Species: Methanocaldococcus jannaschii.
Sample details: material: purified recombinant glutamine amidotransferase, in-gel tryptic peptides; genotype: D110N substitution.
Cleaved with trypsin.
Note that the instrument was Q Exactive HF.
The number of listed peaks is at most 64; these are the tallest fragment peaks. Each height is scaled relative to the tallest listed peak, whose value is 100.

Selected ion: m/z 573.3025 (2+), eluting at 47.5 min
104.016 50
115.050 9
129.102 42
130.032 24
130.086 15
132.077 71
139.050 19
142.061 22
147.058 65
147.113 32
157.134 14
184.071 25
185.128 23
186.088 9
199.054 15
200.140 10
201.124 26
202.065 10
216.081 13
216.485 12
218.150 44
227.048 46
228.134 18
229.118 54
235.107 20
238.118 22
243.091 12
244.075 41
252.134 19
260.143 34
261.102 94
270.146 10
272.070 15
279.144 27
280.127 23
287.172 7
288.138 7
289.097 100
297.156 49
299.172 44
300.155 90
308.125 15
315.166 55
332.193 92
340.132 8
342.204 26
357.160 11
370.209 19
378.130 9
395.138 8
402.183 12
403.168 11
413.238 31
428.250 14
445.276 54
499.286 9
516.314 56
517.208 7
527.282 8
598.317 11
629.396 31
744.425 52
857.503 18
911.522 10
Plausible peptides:
#1 NC(pam)IDIALNAK, probability 70%
Interpreted peaks: 129.10 -> y_1-H2O | 130.09 -> y_1-NH3 | 147.11 -> y_1 | 200.14 -> y_2-H2O | 201.12 -> y_2-NH3 | 218.15 -> y_2 | 261.10 -> a_2 | 272.07 -> b_2-NH3 | 289.10 -> b_2 | 299.17 -> internal-ALN | 300.16 -> internal-DIA | 315.17 -> y_3-NH3 | 332.19 -> y_3 | 342.20 -> internal-IDI | 370.21 -> internal-ALNA | 402.18 -> b_3 | 413.24 -> internal-IDIA | 428.25 -> y_4-NH3 | 445.28 -> y_4 | 499.29 -> y_5-NH3 | 516.31 -> y_5 | 517.21 -> b_4 | 629.40 -> y_6 | 744.43 -> y_7 | 857.50 -> y_8